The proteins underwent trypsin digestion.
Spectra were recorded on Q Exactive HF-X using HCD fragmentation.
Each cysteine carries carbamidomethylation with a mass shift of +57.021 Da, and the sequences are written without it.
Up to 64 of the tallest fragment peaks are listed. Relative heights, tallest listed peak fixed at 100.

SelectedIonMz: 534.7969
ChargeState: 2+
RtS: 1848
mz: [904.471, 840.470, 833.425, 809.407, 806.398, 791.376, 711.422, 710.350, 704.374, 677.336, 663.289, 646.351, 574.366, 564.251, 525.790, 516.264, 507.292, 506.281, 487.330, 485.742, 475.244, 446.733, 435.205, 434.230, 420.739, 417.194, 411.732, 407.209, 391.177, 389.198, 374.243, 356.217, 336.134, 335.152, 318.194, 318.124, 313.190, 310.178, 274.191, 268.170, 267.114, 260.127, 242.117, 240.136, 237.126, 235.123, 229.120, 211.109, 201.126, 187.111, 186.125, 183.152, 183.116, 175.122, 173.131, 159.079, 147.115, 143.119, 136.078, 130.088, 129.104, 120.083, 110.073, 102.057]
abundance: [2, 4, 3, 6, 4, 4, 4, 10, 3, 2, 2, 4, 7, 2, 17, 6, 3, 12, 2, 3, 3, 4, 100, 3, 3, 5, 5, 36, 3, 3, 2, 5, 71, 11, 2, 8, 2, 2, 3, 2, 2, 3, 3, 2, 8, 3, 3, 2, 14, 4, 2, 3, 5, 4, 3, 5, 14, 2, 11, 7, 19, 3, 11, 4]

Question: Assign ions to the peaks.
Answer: 147.115 y1 +K | 374.243 y3 +NI | 487.330 y4 +L | 574.366 y5 +S | 711.422 y6 +H | 356.217 y6^2 | 840.470 y7 +E | 420.739 y7^2 | 229.120 b2 +EV | 809.407 b7 | 129.104 y1-H2O | 130.088 y1-NH3 | 411.732 y7-H2O^2 | 211.109 b2-H2O | 564.251 b5-H2O | 677.336 b6-H2O | 791.376 b7-H2O | 904.471 b8-H2O | 102.057 a1 | 201.126 a2 | 525.790 prec-H2O^2 | 110.073 imm H

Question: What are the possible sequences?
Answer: EVEHSLNIK
Confidence: 99%

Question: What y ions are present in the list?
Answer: y1, y3, y4, y5, y6 and y7.

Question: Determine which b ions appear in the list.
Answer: b2 and b7.

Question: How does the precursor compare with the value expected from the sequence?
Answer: The mass error is +16.9 ppm, as the calculated m/z is 534.7878.

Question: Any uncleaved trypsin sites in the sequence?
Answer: There are none.